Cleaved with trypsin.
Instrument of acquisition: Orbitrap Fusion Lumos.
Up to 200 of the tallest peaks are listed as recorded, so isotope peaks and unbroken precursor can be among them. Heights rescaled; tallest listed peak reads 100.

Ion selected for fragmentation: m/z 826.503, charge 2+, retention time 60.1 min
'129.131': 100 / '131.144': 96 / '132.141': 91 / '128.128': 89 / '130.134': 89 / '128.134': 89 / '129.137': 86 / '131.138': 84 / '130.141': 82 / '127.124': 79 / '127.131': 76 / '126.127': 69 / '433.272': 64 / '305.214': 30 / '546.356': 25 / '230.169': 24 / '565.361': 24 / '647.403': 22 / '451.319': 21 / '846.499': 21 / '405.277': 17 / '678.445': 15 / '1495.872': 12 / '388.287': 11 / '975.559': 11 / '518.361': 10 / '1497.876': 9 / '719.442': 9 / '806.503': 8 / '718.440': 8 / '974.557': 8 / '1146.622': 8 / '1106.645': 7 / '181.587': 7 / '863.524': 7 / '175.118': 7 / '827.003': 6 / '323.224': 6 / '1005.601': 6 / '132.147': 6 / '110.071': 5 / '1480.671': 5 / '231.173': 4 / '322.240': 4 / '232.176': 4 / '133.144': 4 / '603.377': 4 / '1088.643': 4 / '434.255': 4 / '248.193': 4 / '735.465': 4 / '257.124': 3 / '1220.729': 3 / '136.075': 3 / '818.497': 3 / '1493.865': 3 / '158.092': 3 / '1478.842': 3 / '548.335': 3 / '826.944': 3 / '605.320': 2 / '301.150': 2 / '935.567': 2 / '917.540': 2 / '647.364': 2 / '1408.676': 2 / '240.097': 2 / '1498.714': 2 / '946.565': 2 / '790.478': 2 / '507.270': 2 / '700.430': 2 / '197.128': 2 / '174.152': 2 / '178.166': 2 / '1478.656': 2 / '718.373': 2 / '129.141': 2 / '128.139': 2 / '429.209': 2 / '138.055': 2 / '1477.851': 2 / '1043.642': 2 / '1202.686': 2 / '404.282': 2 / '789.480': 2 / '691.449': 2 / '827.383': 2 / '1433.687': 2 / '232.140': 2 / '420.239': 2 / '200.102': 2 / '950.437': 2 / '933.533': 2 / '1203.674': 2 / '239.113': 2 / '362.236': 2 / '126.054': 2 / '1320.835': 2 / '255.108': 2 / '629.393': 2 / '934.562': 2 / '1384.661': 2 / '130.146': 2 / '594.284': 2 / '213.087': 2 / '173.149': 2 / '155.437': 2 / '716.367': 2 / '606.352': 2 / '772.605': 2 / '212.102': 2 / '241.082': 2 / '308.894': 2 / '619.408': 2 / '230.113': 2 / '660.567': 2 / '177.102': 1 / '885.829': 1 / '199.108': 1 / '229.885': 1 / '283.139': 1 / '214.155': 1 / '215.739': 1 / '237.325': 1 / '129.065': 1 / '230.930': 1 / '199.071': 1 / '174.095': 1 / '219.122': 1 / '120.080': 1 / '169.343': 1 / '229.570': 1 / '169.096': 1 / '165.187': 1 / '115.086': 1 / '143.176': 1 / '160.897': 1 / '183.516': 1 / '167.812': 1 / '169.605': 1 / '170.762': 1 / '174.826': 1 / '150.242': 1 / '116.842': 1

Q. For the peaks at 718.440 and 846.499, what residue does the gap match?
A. Taking the difference yields 128.059, in agreement with glutamine (Q), residue mass 128.059.

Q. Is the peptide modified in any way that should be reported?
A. Yes. On the peptide: a TMTpro tag on the N-terminus and a TMTpro tag on K9.

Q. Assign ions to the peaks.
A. 451.319: y1, 565.361: y2, 678.445: y3, 806.503: y4, 934.562: y5, 1005.601: y6, 1106.645: y7, 433.272: b1, 546.356: b2, 647.403: b3, 718.440: b4, 846.499: b5, 974.557: b6, 548.335: y2-17, 789.480: y4-17, 917.540: y5-17, 1088.643: y7-18, 629.393: b3-18, 700.430: b4-18, 405.277: a1, 518.361: a2, 619.408: a3, 946.565: a6, 200.102: internal-AQ, 257.124: internal-QQ, 283.139: internal-TAQ-18, 301.150: internal-TAQ, 429.209: internal-TAQQ, 305.214: tag ion, 126.127: reporter ion, 127.124: reporter ion, 127.131: reporter ion, 128.128: reporter ion, 128.134: reporter ion, 128.139: reporter ion, 129.131: reporter ion, 129.137: reporter ion, 129.141: reporter ion, 130.134: reporter ion, 130.141: reporter ion, 130.146: reporter ion, 131.138: reporter ion, 131.144: reporter ion, 132.141: reporter ion, 132.147: reporter ion, 133.144: reporter ion

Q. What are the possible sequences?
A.
* [+304.2071]-QITAQQINK[+304.2071]: near certain, 99%

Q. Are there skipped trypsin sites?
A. Zero missed sites.

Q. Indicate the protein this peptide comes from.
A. Regulator of nonsense transcripts 1 (Upf1, Q9EPU0), residues 251 to 259.

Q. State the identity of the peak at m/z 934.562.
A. Ion: y5. m/z: 934.562. Corresponds to the last 5 residues (QQINK), charge 1+.

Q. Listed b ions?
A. b1, b2, b3, b4, b5 and b6.